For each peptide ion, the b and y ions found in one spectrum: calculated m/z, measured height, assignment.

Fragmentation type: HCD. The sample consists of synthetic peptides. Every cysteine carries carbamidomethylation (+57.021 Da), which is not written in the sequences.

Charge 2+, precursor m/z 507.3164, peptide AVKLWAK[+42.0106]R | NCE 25
* 171.113 -> 7 "b2"
* 175.119 -> 4 "y1"
* 299.208 -> 9 "b3"
* 345.224 -> 3 "y2"
* 412.292 -> 28 "b4"
* 416.262 -> 17 "y3"
* 422.264 -> 100 "y6++"
* 471.798 -> 9 "y7++"
* 598.371 -> 5 "b5"
* 602.341 -> 69 "y4"
* 715.425 -> 64 "y5"
* 839.514 -> 3 "b7"
* 843.520 -> 20 "y6"

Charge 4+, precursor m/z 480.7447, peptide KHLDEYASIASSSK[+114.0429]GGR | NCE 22
* 175.119 -> 2 "y1"
* 232.140 -> 2 "y2"
* 247.640 -> 5 "b4++"
* 266.154 -> 10 "y4++"
* 289.162 -> 35 "y3"
* 309.670 -> 14 "y5++"
* 312.161 -> 6 "b5++"
* 326.177 -> 10 "y9+++"
* 353.186 -> 17 "y6++"
* 355.188 -> 10 "y10+++"
* 378.867 -> 6 "y11+++"
* 379.245 -> 4 "b3"
* 393.693 -> 40 "b6++"
* 396.702 -> 30 "y7++"
* 429.211 -> 61 "b7++"
* 432.220 -> 99 "y8++"
* 433.221 -> 17 "y12+++"
* 472.727 -> 26 "b8++"
* 476.236 -> 69 "y13+++"
* 488.762 -> 38 "y9++"
* 494.272 -> 8 "b4"
* 514.578 -> 2 "y14+++"
* 529.269 -> 12 "b9++"
* 531.300 -> 14 "y4"
* 532.278 -> 100 "y10++"
* 544.606 -> 2 "b14+++"
* 564.788 -> 21 "b10++"
* 567.797 -> 57 "y11++"
* 597.959 -> 2 "y16+++"
* 608.304 -> 10 "b11++"
* 618.332 -> 19 "y5"
* 623.315 -> 18 "b5"
* 649.328 -> 11 "y12++"
* 695.336 -> 4 "b13++"
* 705.364 -> 20 "y6"
* 786.378 -> 26 "b6"
* 792.396 -> 30 "y7"
* 857.415 -> 18 "b7"
* 863.433 -> 31 "y8"
* 873.426 -> 2 "b16++"
* 944.447 -> 20 "b8"
* 1057.531 -> 2 "b9"

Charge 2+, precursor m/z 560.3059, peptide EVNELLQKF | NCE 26
* 166.086 -> 27 "y1"
* 229.118 -> 29 "b2"
* 294.181 -> 76 "y2"
* 343.161 -> 6 "b3"
* 422.240 -> 39 "y3"
* 446.250 -> 13 "y7++"
* 472.204 -> 13 "b4"
* 477.766 -> 3 "b8++"
* 495.785 -> 4 "y8++"
* 535.324 -> 69 "y4"
* 585.288 -> 15 "b5"
* 648.408 -> 51 "y5"
* 698.372 -> 11 "b6"
* 777.451 -> 25 "y6"
* 826.430 -> 11 "b7"
* 891.493 -> 100 "y7"
* 954.525 -> 3 "b8"
* 990.562 -> 3 "y8"

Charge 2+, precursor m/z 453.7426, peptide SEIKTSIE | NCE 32
* 148.060 -> 100 "y1"
* 217.082 -> 70 "b2"
* 261.145 -> 18 "y2"
* 330.166 -> 9 "b3"
* 449.224 -> 6 "y4"
* 458.261 -> 14 "b4"
* 559.309 -> 12 "b5"
* 577.319 -> 34 "y5"
* 646.341 -> 27 "b6"
* 690.403 -> 38 "y6"
* 759.425 -> 4 "b7"

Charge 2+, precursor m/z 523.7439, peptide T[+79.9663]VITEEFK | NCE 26
* 147.113 -> 7 "y1"
* 281.090 -> 3 "b2"
* 294.181 -> 7 "y2"
* 383.703 -> 9 "y6++"
* 394.174 -> 1 "b3"
* 423.224 -> 2 "y3"
* 433.237 -> 5 "y7++"
* 552.266 -> 7 "y4"
* 653.314 -> 52 "y5"
* 766.398 -> 100 "y6"
* 865.467 -> 35 "y7"

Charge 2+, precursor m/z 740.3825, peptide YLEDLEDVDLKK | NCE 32
* 147.113 -> 16 "y1"
* 275.208 -> 24 "y2"
* 277.155 -> 78 "b2"
* 388.292 -> 34 "y3"
* 406.197 -> 10 "b3"
* 480.274 -> 6 "y8++"
* 503.319 -> 26 "y4"
* 521.224 -> 21 "b4"
* 537.787 -> 5 "y9++"
* 602.309 -> 4 "y10++"
* 602.387 -> 22 "y5"
* 634.308 -> 3 "b5"
* 658.851 -> 14 "y11++"
* 717.414 -> 30 "y6"
* 763.351 -> 1 "b6"
* 846.457 -> 45 "y7"
* 878.378 -> 3 "b7"
* 959.541 -> 34 "y8"
* 1074.568 -> 60 "y9"
* 1092.473 -> 1 "b9"
* 1203.610 -> 100 "y10"
* 1316.694 -> 13 "y11"

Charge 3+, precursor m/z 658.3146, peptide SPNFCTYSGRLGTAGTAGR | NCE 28
* 175.119 -> 5 "y1"
* 185.092 -> 12 "b2"
* 299.135 -> 7 "b3"
* 446.203 -> 11 "b4"
* 461.247 -> 3 "y5"
* 508.783 -> 8 "y11++"
* 552.299 -> 18 "y12++"
* 633.831 -> 18 "y13++"
* 642.296 -> 4 "b11++"
* 684.355 -> 47 "y14++"
* 690.353 -> 5 "y8"
* 764.370 -> 100 "y15++"
* 837.904 -> 70 "y16++"
* 894.926 -> 57 "y17++"
* 943.452 -> 2 "y18++"

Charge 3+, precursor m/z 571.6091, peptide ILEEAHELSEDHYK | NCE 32
* 147.113 -> 11 "y1"
* 227.175 -> 25 "b2"
* 310.176 -> 22 "y2"
* 411.703 -> 1 "b7++"
* 447.235 -> 24 "y3"
* 579.265 -> 35 "y9++"
* 614.783 -> 24 "y10++"
* 679.305 -> 20 "y11++"
* 691.305 -> 9 "y5"
* 743.826 -> 96 "y12++"
* 778.337 -> 28 "y6"
* 800.368 -> 100 "y13++"
* 822.399 -> 7 "b7"
* 891.421 -> 30 "y7"
* 1020.463 -> 29 "y8"
* 1157.522 -> 11 "y9"
* 1228.559 -> 3 "y10"
* 1357.602 -> 2 "y11"

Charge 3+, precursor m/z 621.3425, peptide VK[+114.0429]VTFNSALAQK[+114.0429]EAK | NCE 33
* 147.113 -> 23 "y1"
* 218.150 -> 14 "y2"
* 342.214 -> 13 "b2"
* 347.193 -> 8 "y3"
* 394.717 -> 5 "y6++"
* 402.224 -> 8 "b6++"
* 441.282 -> 9 "b3"
* 445.740 -> 16 "b7++"
* 451.259 -> 8 "y7++"
* 542.330 -> 10 "b4"
* 573.319 -> 3 "b10++"
* 589.330 -> 40 "y4"
* 689.398 -> 25 "b5"
* 717.389 -> 33 "y5"
* 788.426 -> 100 "y6"
* 803.441 -> 15 "b6"
* 890.473 -> 15 "b7"
* 901.510 -> 56 "y7"
* 961.510 -> 23 "b8"
* 972.547 -> 15 "y8"
* 1059.579 -> 12 "y9"

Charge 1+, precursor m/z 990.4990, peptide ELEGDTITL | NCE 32
* 233.150 -> 42 "y2"
* 243.134 -> 100 "b2"
* 372.177 -> 35 "b3"
* 429.198 -> 10 "b4"
* 544.225 -> 38 "b5"
* 645.273 -> 90 "b6"
* 758.357 -> 19 "b7"
* 859.404 -> 8 "b8"

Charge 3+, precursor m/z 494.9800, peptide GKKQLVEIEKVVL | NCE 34
* 132.102 -> 89 "y1"
* 186.124 -> 41 "b2"
* 221.642 -> 2 "b4++"
* 231.170 -> 47 "y2"
* 278.184 -> 16 "b5++"
* 314.219 -> 100 "b3"
* 327.719 -> 37 "b6++"
* 330.239 -> 2 "y3"
* 350.734 -> 7 "y6++"
* 392.240 -> 16 "b7++"
* 442.277 -> 46 "b4"
* 448.782 -> 8 "b8++"
* 458.334 -> 31 "y4"
* 513.303 -> 7 "b9++"
* 555.361 -> 53 "b5"
* 577.351 -> 26 "b10++"
* 587.376 -> 32 "y5"
* 626.885 -> 31 "b11++"
* 654.430 -> 28 "b6"
* 676.419 -> 6 "b12++"
* 700.460 -> 13 "y6"
* 783.472 -> 21 "b7"
* 829.503 -> 14 "y7"
* 896.556 -> 10 "b8"
* 928.571 -> 1 "y8"
* 1025.599 -> 17 "b9"
* 1153.694 -> 3 "b10"